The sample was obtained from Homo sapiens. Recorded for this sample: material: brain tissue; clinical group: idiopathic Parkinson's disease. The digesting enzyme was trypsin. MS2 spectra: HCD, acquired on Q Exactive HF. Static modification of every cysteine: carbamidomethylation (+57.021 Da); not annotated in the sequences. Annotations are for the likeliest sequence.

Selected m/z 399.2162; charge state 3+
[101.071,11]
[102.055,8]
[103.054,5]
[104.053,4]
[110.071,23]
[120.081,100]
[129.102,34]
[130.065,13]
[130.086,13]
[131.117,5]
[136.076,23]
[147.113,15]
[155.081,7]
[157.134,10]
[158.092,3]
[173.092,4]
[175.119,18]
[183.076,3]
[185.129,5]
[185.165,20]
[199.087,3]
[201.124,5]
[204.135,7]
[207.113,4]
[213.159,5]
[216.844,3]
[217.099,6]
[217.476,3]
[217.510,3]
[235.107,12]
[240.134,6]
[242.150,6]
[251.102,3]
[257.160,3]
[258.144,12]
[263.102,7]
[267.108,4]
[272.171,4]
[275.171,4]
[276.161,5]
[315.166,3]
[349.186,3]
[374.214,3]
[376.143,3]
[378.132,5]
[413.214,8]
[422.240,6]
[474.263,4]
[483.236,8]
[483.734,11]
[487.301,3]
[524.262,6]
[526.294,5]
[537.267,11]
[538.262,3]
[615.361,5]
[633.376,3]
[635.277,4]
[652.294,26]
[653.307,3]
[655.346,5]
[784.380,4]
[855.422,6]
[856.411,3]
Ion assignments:
  147.113 y1
  413.214 y3
  207.113 y3²⁺
  526.294 y4
  655.346 y5
  784.380 y6
  855.422 y7
  213.159 b2
  129.102 y1-H2O
  130.086 y1-NH3
  258.144 y2-H2O
  483.236 y8-H2O²⁺
  483.734 y8-NH3²⁺
  524.262 b5-NH3
  653.307 b6-NH3
  185.165 a2
  101.071 Imm-Q
  102.055 Imm-E
  110.071 Imm-H
Assignment: VLQAEELHEK - 99%
Elemental formula: C52H86N14O18
Calculated mass: 1194.6245 Da
Precursor mass error: +1.9 ppm
Explained intensity: 35%
Bonds covered: 7 of 9
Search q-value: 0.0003
Organism: Homo sapiens
Measured neutral mass: 1194.627 Da